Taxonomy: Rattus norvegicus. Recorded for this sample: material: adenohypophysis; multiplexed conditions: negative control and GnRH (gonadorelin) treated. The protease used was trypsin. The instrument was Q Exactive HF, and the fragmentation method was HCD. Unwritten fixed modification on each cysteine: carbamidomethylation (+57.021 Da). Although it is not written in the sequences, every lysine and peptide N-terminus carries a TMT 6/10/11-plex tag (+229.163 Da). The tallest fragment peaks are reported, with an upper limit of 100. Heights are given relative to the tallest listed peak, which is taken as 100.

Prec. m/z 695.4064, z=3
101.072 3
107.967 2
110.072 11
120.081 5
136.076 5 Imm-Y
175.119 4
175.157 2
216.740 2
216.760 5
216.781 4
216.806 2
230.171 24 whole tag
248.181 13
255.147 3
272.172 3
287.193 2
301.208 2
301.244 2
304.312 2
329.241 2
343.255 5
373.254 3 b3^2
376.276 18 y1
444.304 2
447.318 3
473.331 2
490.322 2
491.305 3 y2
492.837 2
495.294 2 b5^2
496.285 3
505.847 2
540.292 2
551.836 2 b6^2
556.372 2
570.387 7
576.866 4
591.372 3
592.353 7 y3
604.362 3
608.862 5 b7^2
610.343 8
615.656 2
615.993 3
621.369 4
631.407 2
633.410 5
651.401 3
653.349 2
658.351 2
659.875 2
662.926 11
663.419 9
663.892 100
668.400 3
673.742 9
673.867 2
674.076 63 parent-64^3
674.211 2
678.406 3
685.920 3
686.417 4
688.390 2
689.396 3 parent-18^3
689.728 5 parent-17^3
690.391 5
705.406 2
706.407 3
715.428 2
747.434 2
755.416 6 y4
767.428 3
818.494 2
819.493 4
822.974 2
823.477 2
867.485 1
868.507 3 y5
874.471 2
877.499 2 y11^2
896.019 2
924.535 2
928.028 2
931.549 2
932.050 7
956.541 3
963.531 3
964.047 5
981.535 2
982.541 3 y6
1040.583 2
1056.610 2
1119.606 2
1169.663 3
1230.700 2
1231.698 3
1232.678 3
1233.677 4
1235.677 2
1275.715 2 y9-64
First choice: TGKPM(+15.99)INLYTDK
Estimated confidence: 90%
Mods: oxidation on M5
Elemental formula: C85[13C]12H161N18[15N]3O26S
Calculated monoisotopic mass: 2083.1956 Da
Precursor mass error: +0.8 ppm
Matched intensity: 30%
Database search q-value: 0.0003
Protein match: TATA-box binding protein associated factor 15 (Taf15, B2RYG5)
Taxon: Rattus norvegicus
Precursor neutral mass: 2083.197 Da